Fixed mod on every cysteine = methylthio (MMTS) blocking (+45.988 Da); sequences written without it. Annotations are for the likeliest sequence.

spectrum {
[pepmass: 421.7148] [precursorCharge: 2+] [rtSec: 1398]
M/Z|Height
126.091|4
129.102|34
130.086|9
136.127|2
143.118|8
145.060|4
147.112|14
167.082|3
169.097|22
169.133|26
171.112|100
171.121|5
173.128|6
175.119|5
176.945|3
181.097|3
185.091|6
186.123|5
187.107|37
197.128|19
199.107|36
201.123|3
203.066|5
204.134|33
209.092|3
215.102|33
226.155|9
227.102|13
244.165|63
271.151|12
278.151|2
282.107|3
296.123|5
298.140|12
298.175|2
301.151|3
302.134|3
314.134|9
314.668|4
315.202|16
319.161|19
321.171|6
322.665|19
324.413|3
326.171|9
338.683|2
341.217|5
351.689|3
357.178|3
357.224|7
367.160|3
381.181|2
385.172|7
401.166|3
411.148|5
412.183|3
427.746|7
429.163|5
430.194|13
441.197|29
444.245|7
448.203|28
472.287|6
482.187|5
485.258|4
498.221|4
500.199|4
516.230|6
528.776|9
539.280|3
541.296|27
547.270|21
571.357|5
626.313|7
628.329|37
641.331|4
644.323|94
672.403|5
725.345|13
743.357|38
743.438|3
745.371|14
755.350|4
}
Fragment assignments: y2 = 244.165, y7 = 743.357, a2 = 187.107, y6 = 628.329, y1-H2O = 129.102, b2 = 215.102, y5 = 541.296, y3 = 315.202, y1 = 147.112, y7-H2O = 725.345, int PEA = 298.140, y5^2 = 271.151, y2-H2O = 226.155, int SPE = 314.134, y1-NH3 = 130.086, int SPEA = 385.172, y4 = 444.245, int DSPE = 429.163, int SPE-H2O = 296.123, y6^2 = 314.668, b3 = 302.134, y3-NH3 = 298.175
Sequence: VDSPEAPK - 99%
PTMs: none; Molecular formula: C36H59N9O14; Mass error: -3.7 ppm; Share of listed intensity explained: 37%; Precursor neutral mass: 841.415 Da; Termini: one end was not made by the enzyme; Order not shown by the fragments: none

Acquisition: The sample was obtained from Marchantia polymorpha. The protease here was trypsin. Acquisition details: instrument Orbitrap Exploris 480, fragmentation HCD.